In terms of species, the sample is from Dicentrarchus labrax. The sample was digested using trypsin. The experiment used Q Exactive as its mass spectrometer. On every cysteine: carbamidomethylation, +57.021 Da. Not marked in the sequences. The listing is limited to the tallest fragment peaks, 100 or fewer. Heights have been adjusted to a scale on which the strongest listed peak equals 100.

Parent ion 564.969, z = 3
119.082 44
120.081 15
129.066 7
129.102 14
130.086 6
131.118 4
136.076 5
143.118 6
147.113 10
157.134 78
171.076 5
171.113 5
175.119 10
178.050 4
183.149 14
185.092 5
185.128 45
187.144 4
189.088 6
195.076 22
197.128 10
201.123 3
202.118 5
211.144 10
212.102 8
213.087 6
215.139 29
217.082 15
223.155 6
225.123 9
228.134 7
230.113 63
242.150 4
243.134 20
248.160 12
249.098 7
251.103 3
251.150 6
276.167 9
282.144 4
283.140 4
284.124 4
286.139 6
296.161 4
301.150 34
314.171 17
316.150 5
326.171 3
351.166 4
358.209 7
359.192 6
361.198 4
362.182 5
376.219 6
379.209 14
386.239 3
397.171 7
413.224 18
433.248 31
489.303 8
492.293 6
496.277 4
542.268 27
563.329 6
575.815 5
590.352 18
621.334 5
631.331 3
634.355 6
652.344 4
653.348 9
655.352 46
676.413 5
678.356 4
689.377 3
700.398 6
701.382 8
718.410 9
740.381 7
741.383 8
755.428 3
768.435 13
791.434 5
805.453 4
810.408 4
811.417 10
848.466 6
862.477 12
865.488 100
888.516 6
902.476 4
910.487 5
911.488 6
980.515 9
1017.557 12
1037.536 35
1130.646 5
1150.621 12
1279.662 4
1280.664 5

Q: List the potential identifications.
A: TQAIEIGDPLLEHTR (confidence 99%)

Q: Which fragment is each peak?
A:
y7: 865.488
b2: 230.113
y5: 655.352
y9: 1037.536
b3: 301.150
y7^2: 433.248
y4: 542.268
y3: 413.224
int(AIE): 314.171
y6: 768.435
y10: 1150.621
y1: 175.119
y8: 980.515
y2: 276.167
b2-H2O: 212.102
b2-NH3: 213.087
int(IGD): 286.139
y7-NH3: 848.466
b12: 1280.664
y10^2: 575.815
a2: 202.118
b3-NH3: 284.124
y11: 1279.662
int(AIE-H2O): 296.161
b3-H2O: 283.140
y11-H2O^2: 631.331
int(DPL): 326.171

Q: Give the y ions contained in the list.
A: y1, y2, y3, y4, y5, y6, y7, y8, y9, y10 and y11.

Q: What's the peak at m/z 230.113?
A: It is b2 at m/z 230.113: the first 2 residues (TQ), charge 1+.

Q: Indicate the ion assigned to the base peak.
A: Identity of m/z 865.488: y7 - the last 7 residues (PLLEHTR), charge 1+.